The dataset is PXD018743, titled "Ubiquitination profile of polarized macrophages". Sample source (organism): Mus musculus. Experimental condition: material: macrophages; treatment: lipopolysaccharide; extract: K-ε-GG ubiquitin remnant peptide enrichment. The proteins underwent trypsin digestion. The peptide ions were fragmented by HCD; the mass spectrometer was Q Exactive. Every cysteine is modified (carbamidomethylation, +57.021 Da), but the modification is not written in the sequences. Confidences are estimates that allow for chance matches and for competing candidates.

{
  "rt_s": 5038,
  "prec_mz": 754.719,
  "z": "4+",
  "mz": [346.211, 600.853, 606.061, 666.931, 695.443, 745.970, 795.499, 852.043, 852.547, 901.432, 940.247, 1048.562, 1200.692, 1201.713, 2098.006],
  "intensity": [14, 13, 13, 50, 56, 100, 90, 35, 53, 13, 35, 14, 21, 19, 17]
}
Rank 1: VVFLKQLDSGLLLVTGPLVINRVPLRR
Certainty: 0.90
Intensity explained: 82%
Backbone bonds with an ion: 7 of 26
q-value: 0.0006
Source protein: Large ribosomal subunit protein eL6 (Rpl6, P47911)
Location: 170-196
Precursor neutral mass: 3014.847 Da
Fragment annotation: {"346.21": "b3", "600.85": "b11++", "606.06": "y16+++", "666.93": "y11++", "695.44": "y12++", "745.97": "y13++", "795.50": "y14++", "852.04": "y15++", "852.55": "y15++ 13C", "1200.69": "b11"}